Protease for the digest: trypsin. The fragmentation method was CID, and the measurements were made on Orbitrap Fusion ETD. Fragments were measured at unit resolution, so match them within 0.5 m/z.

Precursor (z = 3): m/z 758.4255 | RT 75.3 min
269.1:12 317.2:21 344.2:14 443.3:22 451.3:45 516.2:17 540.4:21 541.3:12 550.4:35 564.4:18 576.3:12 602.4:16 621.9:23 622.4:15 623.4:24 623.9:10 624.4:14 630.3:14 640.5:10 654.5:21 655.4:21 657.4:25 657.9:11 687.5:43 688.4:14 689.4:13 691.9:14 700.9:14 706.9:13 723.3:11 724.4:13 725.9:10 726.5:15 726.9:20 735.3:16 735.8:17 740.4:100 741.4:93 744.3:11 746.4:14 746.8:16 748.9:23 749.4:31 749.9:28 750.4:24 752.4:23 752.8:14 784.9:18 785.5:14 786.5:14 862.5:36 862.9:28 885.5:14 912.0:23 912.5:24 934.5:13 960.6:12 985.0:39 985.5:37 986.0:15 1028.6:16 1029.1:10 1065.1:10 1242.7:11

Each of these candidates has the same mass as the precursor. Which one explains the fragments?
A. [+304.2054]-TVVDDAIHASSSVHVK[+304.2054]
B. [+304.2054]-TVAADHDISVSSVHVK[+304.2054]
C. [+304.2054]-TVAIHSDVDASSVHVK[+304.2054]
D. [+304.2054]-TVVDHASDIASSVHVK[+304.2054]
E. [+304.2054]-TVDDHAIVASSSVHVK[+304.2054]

Answer: C
Totals of matched b and y ions: 13 for A, 16 for B, 22 for C, 17 for D and 14 for E.

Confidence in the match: very strong
Peak identities: 451.3 (y1), 550.4 (y2), 564.4 (b8++), 576.3 (b3), 621.9 (b9++), 623.4 (y9++ or y15+++), 657.4 (b10++), 687.5 (y3), 688.4 (y3 isotope), 691.9 (b11-H2O++), 700.9 (b11++), 724.4 (y11++), 744.3 (b12++), 752.8 (precursor-H2O+++), 862.5 (b14++), 885.5 (y14++ or a6), 912.0 (b15++), 934.5 (y15++), 960.6 (y6), 1028.6 (b7), 1242.7 (b9)